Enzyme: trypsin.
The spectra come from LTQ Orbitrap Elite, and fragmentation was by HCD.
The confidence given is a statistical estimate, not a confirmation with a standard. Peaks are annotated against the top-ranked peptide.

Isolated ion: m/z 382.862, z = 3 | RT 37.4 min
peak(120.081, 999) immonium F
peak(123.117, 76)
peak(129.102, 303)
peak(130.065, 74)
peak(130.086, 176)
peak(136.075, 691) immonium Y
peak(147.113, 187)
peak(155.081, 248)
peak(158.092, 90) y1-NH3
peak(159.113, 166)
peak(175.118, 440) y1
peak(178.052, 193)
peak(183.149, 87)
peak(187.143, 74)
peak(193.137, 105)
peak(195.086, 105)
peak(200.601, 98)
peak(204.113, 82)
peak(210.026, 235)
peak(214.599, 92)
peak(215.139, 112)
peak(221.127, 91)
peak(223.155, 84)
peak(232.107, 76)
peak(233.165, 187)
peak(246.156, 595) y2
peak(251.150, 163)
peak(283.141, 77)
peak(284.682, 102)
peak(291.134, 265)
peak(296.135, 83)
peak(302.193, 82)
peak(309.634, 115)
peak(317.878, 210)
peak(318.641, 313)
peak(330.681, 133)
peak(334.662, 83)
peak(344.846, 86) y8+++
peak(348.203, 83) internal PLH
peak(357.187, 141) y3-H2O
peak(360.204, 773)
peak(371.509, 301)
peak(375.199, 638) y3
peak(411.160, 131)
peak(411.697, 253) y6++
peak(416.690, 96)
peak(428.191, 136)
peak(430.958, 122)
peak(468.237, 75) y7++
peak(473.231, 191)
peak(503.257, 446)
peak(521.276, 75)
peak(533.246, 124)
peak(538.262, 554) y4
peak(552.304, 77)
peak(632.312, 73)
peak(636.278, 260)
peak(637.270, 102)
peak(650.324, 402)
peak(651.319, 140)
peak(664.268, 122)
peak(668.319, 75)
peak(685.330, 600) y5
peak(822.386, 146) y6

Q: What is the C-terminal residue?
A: That is arginine (R).

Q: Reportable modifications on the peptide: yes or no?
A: Modifications to report: none.

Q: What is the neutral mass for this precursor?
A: 1145.564 Da [(m/z − 1.00728) × 3].

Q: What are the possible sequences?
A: NPLHFYEAR (secure)